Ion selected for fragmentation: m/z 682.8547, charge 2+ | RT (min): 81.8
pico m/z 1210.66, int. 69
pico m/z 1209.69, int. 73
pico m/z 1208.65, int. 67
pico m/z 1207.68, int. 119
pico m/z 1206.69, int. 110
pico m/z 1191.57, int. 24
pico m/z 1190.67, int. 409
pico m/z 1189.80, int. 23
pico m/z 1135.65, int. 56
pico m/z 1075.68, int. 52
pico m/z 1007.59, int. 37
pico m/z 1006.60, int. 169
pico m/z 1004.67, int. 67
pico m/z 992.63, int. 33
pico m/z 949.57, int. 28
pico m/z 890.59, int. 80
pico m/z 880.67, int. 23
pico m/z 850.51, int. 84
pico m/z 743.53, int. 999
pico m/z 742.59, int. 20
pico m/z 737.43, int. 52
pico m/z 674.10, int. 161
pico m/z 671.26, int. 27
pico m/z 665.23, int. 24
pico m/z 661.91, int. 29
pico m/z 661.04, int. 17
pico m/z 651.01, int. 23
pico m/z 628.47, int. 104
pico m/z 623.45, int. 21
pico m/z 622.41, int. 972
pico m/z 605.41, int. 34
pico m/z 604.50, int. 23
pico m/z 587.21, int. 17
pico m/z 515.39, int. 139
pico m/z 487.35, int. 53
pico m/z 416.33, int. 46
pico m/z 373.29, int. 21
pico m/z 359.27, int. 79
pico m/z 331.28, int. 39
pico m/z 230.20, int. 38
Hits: {"[TMT6plex]-EGVLDFNADR": 0.99}
Molecular formula: C56[13C]4H94N15[15N]O20
Theoretical neutral mass: 1363.6935 Da
Explained intensity: 82%
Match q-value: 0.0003
Source protein: Centrosomal protein of 78 kDa (CEP78, Q5JTW2)
Position in protein: 40-49
Species: Homo sapiens
Precursor neutral mass: 1363.695 Da
Stretches of unproven order: none
Assignments:
* 331.28 = a1
* 359.27 = b1
* 416.33 = b2
* 487.35 = a3
* 515.39 = b3
* 604.50 = y5-H2O
* 605.41 = y5-NH3
* 622.41 = y5
* 623.45 = y5 isotope
* 628.47 = b4
* 674.10 = prec-H2O++
* 737.43 = y6
* 743.53 = b5
* 850.51 = y7
* 890.59 = b6
* 949.57 = y8
* 1004.67 = b7
* 1006.60 = y9
* 1007.59 = y9 isotope
* 1075.68 = b8
* 1190.67 = b9
* 1191.57 = b9 isotope

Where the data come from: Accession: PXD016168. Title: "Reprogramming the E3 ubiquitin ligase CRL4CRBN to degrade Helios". Species sampled: Homo sapiens. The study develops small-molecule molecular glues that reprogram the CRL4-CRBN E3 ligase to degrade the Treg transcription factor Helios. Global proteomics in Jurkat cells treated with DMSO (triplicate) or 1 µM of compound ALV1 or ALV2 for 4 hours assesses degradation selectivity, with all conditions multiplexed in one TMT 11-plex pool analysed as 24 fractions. Recorded for this sample: run type: fraction series; strain: Jurkat; material: cells; health: T-cell acute lymphoblastic leukemia cell line; time: 4 hours; tmt channels: vehicle (DMSO) x3, ALV1 1 µM, ALV2 1 µM; fraction: 13. Enzyme: trypsin. Fragmentation was carried out by CID, with Orbitrap Fusion Lumos as the instrument. Fragment tolerance: 0.5 m/z.